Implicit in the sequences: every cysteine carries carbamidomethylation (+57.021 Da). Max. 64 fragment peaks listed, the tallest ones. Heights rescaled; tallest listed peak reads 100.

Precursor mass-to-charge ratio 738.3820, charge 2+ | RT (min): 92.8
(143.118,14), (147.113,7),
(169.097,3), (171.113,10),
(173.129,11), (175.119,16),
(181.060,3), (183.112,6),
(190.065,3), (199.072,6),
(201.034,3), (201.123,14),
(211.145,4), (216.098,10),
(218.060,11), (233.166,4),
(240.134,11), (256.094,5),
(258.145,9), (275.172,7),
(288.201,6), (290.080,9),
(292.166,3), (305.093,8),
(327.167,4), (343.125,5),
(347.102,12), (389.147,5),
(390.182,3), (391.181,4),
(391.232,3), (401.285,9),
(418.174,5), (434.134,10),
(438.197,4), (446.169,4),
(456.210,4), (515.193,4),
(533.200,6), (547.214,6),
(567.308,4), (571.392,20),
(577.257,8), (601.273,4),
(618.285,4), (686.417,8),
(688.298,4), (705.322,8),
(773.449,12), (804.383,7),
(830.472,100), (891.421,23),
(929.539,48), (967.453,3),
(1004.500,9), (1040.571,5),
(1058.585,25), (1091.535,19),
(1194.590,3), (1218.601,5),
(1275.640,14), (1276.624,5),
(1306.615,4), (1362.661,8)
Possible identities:
1. LSGCEVGSDGILLR [very high, 99%]
Cleavages seen: 12 of 13; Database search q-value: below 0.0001; Observed mass: 1474.749 Da
Assignments:
143.118  GI-CO internal
171.113  GI internal
173.129  a(2)
175.119  y(1)
183.112  b(2)-H2O
190.065  GC-CO internal
201.123  b(2)
218.060  GC internal
240.134  b(3)-H2O
258.145  b(3)
288.201  y(2)
290.080  CE internal
305.093  SGC internal
347.102  GCE internal
389.147  CEV internal
390.182  a(4)
401.285  y(3)
418.174  b(4)
434.134  SGCE internal
446.169  GCEV internal
547.214  b(5)
571.392  y(5)
686.417  y(6)
773.449  y(7)
830.472  y(8)
929.539  y(9)
1040.571  y(10)-H2O
1058.585  y(10)
1218.601  y(11)
1275.640  y(12)
1362.661  y(13)

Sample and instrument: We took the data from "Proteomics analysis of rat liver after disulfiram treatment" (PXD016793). The sample analysed here came from Rattus norvegicus. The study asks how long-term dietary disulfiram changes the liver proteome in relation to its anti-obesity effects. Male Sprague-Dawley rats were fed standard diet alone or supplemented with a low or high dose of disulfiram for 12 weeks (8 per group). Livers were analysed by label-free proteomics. Conditions of this sample: strain: Sprague-Dawley; material: liver; treatment: none (standard diet alone); dose: 0 mg/kg body weight; medium: standard diet; time: 12 weeks. Enzyme used for proteolysis: trypsin. Spectra were recorded on Q Exactive using HCD fragmentation.